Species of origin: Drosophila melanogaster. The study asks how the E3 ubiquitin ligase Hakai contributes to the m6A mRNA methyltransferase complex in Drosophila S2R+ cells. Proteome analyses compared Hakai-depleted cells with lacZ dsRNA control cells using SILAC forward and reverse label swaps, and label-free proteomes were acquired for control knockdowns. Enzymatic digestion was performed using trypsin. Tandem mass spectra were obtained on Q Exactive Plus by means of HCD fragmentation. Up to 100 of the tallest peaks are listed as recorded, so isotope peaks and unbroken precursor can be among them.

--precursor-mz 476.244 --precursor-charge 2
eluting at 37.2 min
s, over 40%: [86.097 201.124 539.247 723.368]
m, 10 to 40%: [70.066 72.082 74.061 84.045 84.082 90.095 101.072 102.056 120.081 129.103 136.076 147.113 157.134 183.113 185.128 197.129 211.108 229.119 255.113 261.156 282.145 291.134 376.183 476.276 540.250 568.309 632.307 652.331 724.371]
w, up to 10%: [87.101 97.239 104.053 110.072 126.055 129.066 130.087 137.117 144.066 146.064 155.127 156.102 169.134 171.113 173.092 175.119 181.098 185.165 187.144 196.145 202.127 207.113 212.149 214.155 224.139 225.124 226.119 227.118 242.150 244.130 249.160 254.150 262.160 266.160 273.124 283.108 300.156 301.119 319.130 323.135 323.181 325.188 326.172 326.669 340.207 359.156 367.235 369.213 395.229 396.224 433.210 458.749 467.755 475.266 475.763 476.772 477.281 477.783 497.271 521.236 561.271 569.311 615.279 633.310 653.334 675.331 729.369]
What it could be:
- EVALYDNK | 99%
Formula: C42H66N10O15 | Theoretical neutral mass: 950.4709 Da | Explained intensity: 60% | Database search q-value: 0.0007 | Neutral mass: 950.473 Da | Residues the ladder does not order: E1-V2
Peak identities: 72.082 immonium V; 84.045 immonium E-H2O; 84.082 immonium K-NH3; 86.097 immonium L/I; 87.101 immonium L/I isotope; 102.056 a1; 129.103 y1-H2O; 130.087 y1-NH3; 136.076 immonium Y; 147.113 y1; 157.134 internal AL-CO; 171.113 internal VA; 185.128 internal AL; 201.124 a2; 202.127 a2 isotope; 211.108 b2-H2O; 229.119 b2; 244.130 y2-NH3; 261.156 y2; 262.160 y2 isotope; 282.145 b3-H2O; 300.156 b3; 326.669 y5 2+; 359.156 y3-NH3; 376.183 y3; 395.229 b4-H2O; 521.236 y4-H2O; 539.247 y4; 540.250 y4 isotope; 652.331 y5; 653.334 y5 isotope; 723.368 y6; 724.371 y6 isotope